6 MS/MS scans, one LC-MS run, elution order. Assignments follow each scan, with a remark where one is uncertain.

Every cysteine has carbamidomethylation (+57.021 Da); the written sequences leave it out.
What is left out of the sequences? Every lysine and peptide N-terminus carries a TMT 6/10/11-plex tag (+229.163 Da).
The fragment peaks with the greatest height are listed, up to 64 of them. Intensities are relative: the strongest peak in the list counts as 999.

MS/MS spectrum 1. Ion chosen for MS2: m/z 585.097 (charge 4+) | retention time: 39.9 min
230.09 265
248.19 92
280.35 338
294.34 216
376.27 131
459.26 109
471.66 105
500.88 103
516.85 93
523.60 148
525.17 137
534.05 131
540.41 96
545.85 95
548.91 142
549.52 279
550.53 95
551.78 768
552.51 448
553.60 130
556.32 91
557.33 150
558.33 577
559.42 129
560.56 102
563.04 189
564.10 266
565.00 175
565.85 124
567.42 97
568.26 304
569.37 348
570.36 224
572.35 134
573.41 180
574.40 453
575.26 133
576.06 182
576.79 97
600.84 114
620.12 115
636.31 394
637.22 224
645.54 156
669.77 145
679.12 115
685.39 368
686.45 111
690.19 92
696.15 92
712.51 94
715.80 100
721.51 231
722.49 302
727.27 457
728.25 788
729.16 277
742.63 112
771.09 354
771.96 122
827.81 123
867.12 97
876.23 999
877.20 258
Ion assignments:
* 685.39 = y6
* 534.05 = y9^2
* 569.37 = y10^2
* 742.63 = y14^2
* 771.09 = y15^2
* 876.23 = y17^2
* 294.34 = b1^2
* 600.84 = b8^2
* 636.31 = b9^2
* 551.78 = b12^3
* 686.45 = y6 iso1
ID: KPLGSSTAAPQRPIATQR - leaning
Neutral mass: 2336.359 Da

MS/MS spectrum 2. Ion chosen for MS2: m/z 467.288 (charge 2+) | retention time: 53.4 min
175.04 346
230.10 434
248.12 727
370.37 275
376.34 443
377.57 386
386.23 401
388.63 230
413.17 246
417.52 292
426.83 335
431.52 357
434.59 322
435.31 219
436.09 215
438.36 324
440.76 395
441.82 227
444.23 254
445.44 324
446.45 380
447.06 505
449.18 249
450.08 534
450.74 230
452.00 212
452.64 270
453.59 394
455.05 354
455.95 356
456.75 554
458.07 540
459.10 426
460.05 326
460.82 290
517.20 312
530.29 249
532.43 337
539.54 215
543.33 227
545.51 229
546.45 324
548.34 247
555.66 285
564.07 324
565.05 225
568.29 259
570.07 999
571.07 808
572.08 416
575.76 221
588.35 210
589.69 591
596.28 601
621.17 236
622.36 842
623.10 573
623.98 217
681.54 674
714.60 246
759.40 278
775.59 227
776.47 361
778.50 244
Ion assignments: none
ID: unidentified
Neutral mass: 932.561 Da

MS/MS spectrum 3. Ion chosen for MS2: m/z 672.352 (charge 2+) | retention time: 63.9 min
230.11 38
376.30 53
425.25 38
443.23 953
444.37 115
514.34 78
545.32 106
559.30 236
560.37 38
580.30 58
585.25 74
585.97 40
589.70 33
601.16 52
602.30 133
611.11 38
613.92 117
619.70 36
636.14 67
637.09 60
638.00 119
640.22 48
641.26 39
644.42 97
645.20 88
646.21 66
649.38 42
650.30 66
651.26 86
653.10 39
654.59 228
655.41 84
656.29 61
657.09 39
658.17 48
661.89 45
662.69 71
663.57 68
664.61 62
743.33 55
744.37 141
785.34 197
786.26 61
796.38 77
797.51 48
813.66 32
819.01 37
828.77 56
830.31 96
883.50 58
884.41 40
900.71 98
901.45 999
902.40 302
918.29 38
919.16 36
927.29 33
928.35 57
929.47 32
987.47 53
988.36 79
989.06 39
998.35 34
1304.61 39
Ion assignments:
* 443.23 = y6
* 514.34 = y7
* 785.34 = y10
* 559.30 = b3
* 743.33 = b5
* 830.31 = b6
* 901.45 = b7
* 883.50 = b7-H2O
* 444.37 = y6 iso1
* 560.37 = b3 iso1
* 786.26 = y10 iso1
* 884.41 = b7-H2O iso1
* 902.40 = b7 iso1
ID: SELPSSAPGGGGV - fairly confident
Calculated monoisotopic mass: 1342.6931 Da
Bond coverage: 4 of 12
Taxon: Mus musculus
Neutral mass: 1342.689 Da
Residues whose order the peaks leave open: S1-L3, P4-S5, P8-V13

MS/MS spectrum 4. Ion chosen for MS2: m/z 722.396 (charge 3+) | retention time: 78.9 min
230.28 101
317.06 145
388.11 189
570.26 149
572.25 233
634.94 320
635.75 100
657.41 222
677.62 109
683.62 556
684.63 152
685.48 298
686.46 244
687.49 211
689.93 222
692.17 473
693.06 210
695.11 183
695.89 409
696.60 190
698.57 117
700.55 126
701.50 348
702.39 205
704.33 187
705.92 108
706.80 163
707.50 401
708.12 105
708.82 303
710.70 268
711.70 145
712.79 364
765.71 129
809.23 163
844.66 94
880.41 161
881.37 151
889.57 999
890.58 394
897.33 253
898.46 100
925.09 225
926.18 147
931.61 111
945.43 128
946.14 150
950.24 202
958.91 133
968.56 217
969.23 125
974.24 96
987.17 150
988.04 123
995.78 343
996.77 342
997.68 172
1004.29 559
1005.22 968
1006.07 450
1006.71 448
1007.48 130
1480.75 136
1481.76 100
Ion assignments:
* 897.33 = y7
* 1480.75 = y10
* 889.57 = y13^2
* 925.09 = y14^2
* 317.06 = b1
* 388.11 = b2
* 572.25 = b4
* 685.48 = b5
* 570.26 = b7^2
* 634.94 = b8^2
* 765.71 = b10^2
* 809.23 = b11^2
* 945.43 = b13^2
* 995.78 = b14^2
* 987.17 = b14-H2O^2
* 657.41 = a5
* 692.17 = b9^2 or y9^2
* 898.46 = y7 iso1
* 1481.76 = y10 iso1
ID: SAPSIPKENFSCLTR - confident
Calculated monoisotopic mass: 2164.1716 Da
Bond coverage: 10 of 14
Taxon: Mus musculus
Neutral mass: 2164.166 Da
Residues whose order the peaks leave open: P3-S4, P6-K7, N9-F10, C12-L13

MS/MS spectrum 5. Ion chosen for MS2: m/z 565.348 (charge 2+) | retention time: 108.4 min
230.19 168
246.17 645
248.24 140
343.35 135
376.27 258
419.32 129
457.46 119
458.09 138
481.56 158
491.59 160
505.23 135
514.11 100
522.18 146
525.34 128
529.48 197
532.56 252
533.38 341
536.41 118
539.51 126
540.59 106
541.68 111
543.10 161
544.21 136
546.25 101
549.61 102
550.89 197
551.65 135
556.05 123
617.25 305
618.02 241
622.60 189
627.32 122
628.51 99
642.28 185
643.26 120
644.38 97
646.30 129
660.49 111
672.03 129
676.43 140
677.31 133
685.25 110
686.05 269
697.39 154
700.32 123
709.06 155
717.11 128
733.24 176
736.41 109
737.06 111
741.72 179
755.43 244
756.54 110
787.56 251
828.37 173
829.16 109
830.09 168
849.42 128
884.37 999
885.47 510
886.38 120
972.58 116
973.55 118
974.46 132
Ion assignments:
* 246.17 = y2
* 787.56 = y6
* 343.35 = b1
* 529.48 = b2
* 642.28 = b3
* 755.43 = b4
* 884.37 = b5
* 756.54 = b4 iso1
* 885.47 = b5 iso1
ID: LWIIEAR - tentative
Neutral mass: 1128.681 Da

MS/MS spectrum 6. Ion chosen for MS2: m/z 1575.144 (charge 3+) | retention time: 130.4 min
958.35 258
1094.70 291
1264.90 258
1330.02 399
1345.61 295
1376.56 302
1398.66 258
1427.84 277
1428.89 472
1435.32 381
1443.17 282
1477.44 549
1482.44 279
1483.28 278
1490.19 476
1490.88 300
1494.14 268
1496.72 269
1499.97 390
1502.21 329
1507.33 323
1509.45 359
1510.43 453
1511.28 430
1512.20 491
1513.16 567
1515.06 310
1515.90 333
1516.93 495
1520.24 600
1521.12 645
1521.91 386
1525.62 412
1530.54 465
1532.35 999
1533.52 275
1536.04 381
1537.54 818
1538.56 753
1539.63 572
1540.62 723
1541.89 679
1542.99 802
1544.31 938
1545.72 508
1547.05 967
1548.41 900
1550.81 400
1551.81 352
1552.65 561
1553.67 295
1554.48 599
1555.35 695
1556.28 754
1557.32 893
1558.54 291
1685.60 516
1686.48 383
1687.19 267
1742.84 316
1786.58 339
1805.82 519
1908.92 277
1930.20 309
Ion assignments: none
ID: unidentified
Neutral mass: 4722.410 Da

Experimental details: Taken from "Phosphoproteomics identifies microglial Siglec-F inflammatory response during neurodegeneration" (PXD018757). The origin of the sample is Mus musculus. Sample details: method: TMT labelled, phosphopeptide enrichment, LC-MS/MS. Protease for the digest: trypsin. The peptide ions were fragmented by CID. Fragment tolerance: 0.5 m/z.